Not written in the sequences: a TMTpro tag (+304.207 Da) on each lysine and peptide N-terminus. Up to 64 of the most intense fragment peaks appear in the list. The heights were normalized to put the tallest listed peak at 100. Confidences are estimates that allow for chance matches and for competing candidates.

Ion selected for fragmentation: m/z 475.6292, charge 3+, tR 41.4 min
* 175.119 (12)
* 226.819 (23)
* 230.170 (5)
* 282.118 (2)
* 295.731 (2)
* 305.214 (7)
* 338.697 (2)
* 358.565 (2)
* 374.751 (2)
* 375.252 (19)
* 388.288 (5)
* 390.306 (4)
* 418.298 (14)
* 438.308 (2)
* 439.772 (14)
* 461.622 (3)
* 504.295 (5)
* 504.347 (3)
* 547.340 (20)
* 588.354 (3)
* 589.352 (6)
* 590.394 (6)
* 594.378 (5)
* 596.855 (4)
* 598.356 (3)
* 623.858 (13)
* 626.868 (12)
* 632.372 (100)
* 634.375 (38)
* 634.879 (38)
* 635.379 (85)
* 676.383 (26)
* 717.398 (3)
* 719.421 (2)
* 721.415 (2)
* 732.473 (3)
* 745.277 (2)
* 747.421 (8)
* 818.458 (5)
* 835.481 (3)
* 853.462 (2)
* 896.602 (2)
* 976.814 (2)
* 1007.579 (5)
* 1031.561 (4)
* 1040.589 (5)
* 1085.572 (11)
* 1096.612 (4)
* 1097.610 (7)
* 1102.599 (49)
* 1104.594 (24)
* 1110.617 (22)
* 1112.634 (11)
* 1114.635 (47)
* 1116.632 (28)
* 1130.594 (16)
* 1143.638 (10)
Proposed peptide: LEEAAKR
Probability correct: 99%
Calculated mass: 1423.8644 Da; Precursor error: +1.0 ppm; Matched intensity: 20%; Backbone bonds with an ion: 6 of 6
Fragment annotation:
175.119: y1+
305.214: tag ion
375.252: y4++
390.306: a1+
418.298: b1+
439.772: y5++
504.295: y6++
547.340: b2+
590.394: y2-NH3+
676.383: b3+
719.421: a4+
732.473: y4-NH3+
747.421: b4+
818.458: b5+
1007.579: y6+

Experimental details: Proteins were digested with trypsin. The instrument in this experiment was Orbitrap Fusion Lumos.